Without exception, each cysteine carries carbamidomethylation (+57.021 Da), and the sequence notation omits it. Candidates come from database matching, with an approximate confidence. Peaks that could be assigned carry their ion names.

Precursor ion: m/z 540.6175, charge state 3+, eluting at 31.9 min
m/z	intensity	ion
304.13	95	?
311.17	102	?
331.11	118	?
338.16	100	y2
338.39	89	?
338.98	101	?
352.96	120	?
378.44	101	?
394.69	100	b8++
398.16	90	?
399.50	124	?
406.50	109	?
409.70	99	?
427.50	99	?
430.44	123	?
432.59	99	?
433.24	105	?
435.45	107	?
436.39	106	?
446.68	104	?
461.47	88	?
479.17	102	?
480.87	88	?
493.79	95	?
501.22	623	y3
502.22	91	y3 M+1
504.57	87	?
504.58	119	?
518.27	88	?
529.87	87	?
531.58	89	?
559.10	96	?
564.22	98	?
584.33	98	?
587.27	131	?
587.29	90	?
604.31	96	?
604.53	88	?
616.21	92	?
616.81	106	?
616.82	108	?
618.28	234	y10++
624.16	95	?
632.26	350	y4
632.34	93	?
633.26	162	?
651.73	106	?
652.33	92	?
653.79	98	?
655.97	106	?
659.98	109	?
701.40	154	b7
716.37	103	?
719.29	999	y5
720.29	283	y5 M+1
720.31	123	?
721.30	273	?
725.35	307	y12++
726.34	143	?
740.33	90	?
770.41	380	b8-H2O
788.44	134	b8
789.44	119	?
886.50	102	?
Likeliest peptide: GITIKSTSISMYYR
ID confidence: secure
Modified residues: none
Chemical formula: C72H118N18O22S
Mass error: -5.1 ppm
Bonds covered: 8 of 13
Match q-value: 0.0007
Measured neutral mass: 1618.831 Da

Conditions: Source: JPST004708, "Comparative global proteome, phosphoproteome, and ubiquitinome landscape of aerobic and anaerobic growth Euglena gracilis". organism=Euglena gracilis. The sample: strain: NIES-48; material: cells; treatment: aerobic; medium: nitrogen-free modified Cramer-Myers medium pH 3.5; extract: K-epsilon-GG ubiquitin remnant peptide enrichment; method: timsTOF HT, 60 min gradient, DDA. Peptides were generated by digestion with trypsin. Fragment m/z values are accurate only to about 0.5.